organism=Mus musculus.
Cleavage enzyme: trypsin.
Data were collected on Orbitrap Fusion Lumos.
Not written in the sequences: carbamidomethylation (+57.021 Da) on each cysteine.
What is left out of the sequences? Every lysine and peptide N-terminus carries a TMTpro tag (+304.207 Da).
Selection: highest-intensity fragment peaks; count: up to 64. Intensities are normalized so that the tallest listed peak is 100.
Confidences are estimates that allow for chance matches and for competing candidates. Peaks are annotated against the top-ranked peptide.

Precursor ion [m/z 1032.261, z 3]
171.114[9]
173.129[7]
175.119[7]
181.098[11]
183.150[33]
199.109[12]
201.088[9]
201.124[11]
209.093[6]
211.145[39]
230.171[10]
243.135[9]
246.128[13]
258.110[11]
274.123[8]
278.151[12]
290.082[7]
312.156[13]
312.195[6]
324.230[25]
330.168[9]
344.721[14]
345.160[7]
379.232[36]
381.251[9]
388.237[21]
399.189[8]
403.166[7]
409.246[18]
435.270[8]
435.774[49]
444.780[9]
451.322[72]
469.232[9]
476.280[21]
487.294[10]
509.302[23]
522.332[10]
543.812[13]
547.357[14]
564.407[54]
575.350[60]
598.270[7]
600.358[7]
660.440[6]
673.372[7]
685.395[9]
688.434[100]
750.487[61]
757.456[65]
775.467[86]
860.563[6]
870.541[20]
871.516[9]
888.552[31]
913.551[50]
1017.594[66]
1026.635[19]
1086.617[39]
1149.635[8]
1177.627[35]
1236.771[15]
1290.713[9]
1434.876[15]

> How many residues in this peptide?
Residues: 22.

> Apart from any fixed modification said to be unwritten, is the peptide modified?
No modifications to list.

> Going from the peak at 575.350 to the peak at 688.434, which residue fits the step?
Delta = 113.084; match: leucine or isoleucine (L/I) (residue mass 113.084).

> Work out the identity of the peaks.
451.322,y1
564.407,y2
750.487,y3
913.551,y4
1026.635,y5
1236.771,y7
1434.876,y9
476.280,b2
575.350,b3
688.434,b4
775.467,b5
888.552,b6
1017.594,b7
1177.627,b8
1290.713,b9
757.456,b5-18
870.541,b6-18
547.357,a3
660.440,a4
1149.635,a8
171.114,int. GL
173.129,int. LS-28
181.098,int. PT-18
183.150,int. LP-28
199.109,int. PT
201.088,int. AE
201.124,int. LS
211.145,int. LP
243.135,int. LE
246.128,int. CI-28
258.110,int. AEG
274.123,int. CI
290.082,int. EC
312.156,int. SLE-18
312.195,int. LPT
324.230,int. PII
330.168,int. SLE
345.160,int. CIA
403.166,int. LEC
409.246,int. LPTP
487.294,int. PIIY
522.332,int. PTPII
673.372,int. PIIYW
685.395,int. PTPIIY

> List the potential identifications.
GNVLSLECIAEGLPTPIIYWIK (prob. 99%)

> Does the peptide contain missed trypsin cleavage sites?
No missed sites.

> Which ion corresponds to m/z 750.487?
m/z 750.487, ion y3, the last 3 residues (WIK), charge 1+.